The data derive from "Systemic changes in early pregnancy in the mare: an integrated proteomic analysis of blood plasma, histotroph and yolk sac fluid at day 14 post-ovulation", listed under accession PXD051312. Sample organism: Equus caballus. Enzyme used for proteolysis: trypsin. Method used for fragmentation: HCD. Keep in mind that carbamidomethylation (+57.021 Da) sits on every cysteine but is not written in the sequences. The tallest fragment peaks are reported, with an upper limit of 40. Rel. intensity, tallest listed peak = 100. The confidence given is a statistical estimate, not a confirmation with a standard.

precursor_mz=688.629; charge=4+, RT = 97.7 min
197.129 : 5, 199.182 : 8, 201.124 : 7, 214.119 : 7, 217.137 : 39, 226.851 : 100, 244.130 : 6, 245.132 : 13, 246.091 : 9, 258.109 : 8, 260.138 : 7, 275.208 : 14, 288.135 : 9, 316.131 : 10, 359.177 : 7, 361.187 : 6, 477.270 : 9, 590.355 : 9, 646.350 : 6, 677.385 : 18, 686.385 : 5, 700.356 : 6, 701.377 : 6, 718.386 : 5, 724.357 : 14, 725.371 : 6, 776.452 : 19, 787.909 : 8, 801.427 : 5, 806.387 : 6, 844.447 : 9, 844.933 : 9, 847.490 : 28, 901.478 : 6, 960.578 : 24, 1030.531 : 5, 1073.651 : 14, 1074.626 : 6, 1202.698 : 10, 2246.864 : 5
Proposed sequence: IMNVFLKDSITTWEILAVSLSDKK (0.75) or LMNVFLKDSITTWEILAVSLSDKK (0.25)
Leucine and isoleucine cannot be told apart here.
Fragment matches, assuming the first: 217.137 -> a2, 847.490 -> y8, 960.578 -> y9, 776.452 -> y7, 677.385 -> y6, 275.208 -> y2, 1073.651 -> y10, 245.132 -> b2, 1202.698 -> y11, 316.131 -> WE internal, 477.270 -> y4, 288.135 -> TW internal, 246.091 -> MN internal, 590.355 -> y5, 260.138 -> TW-CO internal, 214.119 -> NV internal, 201.124 -> SI internal, 359.177 -> b3, 701.377 -> b6-NH3, 244.130 -> KD internal, 361.187 -> NVF internal, 1030.531 -> b9-H2O, 718.386 -> b6, 686.385 -> y12-NH3^2